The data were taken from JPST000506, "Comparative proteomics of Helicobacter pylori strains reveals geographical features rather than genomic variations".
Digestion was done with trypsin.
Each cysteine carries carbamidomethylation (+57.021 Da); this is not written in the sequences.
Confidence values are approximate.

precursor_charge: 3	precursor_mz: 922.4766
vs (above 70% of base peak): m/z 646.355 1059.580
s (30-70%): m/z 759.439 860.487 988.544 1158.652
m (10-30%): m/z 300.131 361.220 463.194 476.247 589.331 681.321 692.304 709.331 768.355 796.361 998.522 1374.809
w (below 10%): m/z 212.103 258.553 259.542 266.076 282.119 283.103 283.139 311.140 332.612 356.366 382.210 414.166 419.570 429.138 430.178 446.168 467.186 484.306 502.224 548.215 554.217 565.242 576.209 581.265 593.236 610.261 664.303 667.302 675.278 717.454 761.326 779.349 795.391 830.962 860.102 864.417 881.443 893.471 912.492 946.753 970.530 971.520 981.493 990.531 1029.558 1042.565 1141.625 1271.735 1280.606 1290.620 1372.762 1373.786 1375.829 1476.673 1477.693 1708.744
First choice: NGQYFVSPDNGTLTLVAQTLGIDSVR
Confidence in the match: 0.99
Lower-ranked matches: nothing close
Modifications: none | Calculated mass: 2764.4032 Da | Share of listed intensity explained: 78% | Bonds covered: 15 of 25 | Order taken from the database: N1-Q3, P8-T14, S24-R26
Fragment annotation: 361.220 y3, 476.247 y4, 589.331 y5, 646.355 y6, 759.439 y7, 860.487 y8, 988.544 y9, 1059.580 y10, 1158.652 y11, 1271.735 y12, 300.131 b3, 463.194 b4, 610.261 b5, 709.331 b6, 796.361 b7, 970.530 y9-H2O, 971.520 y9-NH3, 1141.625 y11-NH3, 282.119 b3-H2O, 283.103 b3-NH3, 446.168 b4-NH3, 593.236 b5-NH3, 692.304 b6-NH3, 1476.673 b14-H2O, 311.140 int YF, 414.166 int SPDN